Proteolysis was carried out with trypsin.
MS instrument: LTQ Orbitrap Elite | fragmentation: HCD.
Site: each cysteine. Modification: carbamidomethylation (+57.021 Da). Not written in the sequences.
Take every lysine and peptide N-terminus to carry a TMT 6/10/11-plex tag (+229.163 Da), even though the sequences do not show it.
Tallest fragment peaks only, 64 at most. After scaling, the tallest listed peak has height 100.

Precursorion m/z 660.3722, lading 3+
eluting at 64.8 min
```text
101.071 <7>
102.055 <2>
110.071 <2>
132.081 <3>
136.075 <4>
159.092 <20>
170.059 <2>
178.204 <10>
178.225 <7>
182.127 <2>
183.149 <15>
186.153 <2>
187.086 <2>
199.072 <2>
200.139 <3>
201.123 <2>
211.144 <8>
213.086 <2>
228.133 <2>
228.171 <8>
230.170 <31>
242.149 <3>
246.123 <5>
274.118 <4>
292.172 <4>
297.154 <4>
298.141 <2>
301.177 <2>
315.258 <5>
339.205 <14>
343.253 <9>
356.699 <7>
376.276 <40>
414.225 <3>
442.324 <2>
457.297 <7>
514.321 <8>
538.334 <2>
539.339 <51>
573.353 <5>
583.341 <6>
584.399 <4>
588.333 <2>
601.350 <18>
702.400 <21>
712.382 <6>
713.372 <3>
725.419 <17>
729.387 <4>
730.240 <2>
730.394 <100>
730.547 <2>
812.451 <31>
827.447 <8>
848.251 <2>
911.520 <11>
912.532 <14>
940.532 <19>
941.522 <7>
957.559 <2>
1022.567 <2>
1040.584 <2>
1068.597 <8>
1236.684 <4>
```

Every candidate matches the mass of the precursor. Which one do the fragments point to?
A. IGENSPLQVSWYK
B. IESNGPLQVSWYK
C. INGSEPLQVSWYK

C, namely INGSEPLQVSWYK. The b and y ions that match come to 10 for A, 10 for B and 13 for C.

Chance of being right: 99%
Peak assignments: 101.071 = imm Q, 102.055 = imm E, 136.075 = imm Y, 159.092 = imm W, 183.149 = PL-CO internal, 200.139 = QV-CO internal, 211.144 = PL internal, 228.133 = QV internal, 230.170 = intact tag, 242.149 = LQ internal, 246.123 = SW-CO internal, 274.118 = SW internal, 315.258 = a1, 339.205 = PLQ internal, 343.253 = b1, 376.276 = y1, 457.297 = b2, 514.321 = b3, 539.339 = y2, 573.353 = a4, 583.341 = b4-H2O, 601.350 = b4, 702.400 = a5, 712.382 = b5-H2O, 713.372 = b5-NH3, 725.419 = y3, 730.394 = b5, 812.451 = y4, 827.447 = b6, 911.520 = y5, 912.532 = a7, 940.532 = b7, 1068.597 = b8, 1236.684 = b10-H2O